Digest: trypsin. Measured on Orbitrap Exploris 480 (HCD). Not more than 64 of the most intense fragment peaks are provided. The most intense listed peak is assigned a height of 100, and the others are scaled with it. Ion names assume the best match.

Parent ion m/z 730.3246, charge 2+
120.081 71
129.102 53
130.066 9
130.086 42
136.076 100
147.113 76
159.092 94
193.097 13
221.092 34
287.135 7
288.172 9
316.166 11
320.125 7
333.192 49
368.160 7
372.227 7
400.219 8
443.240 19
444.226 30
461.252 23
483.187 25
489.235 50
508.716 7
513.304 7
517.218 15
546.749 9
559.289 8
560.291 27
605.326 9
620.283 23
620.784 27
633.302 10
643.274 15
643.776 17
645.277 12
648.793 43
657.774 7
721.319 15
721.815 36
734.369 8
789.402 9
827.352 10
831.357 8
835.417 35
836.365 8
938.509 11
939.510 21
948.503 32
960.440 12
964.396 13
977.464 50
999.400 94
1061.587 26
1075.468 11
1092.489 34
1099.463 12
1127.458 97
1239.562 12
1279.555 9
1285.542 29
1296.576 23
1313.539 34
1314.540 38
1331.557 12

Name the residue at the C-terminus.
That is lysine (K).

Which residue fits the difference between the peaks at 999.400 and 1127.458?
A residue mass of 128.059, that of glutamine (Q), matches the observed gap of 128.058.

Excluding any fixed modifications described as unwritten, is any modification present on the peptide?
No, none to report.

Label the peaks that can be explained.
120.081 imm(F), 129.102 y1-H2O, 130.086 y1-NH3, 136.076 imm(Y), 147.113 y1, 159.092 imm(W), 193.097 a2, 221.092 b2, 316.166 y2-NH3, 320.125 int. GFD, 333.192 y2, 368.160 b3, 443.240 y3-H2O, 444.226 y3-NH3, 461.252 y3, 483.187 b4, 489.235 y8^2, 546.749 y9^2, 620.283 y10^2, 620.784 y10^2 M+1, 633.302 y5, 648.793 y11^2, 721.319 precursor-H2O^2, 721.815 precursor-NH3^2, 789.402 y6, 827.352 b7, 960.440 y8-NH3, 977.464 y8, 999.400 b9, 1075.468 y9-NH3, 1092.489 y9, 1099.463 a10, 1127.458 b10, 1239.562 y10, 1279.555 y11-NH3, 1285.542 a11, 1296.576 y11, 1313.539 b11, 1314.540 b11 M+1

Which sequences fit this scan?
YGFDGMRGDQWK - 99%
Another precursor seems to contribute: ASAGLLITEGSQVSK (2+), giving 287.135 b4, 400.219 b5, 513.304 b6, 605.326 y6, 734.369 y7, 835.417 y8, 948.503 y9, 1061.587 y10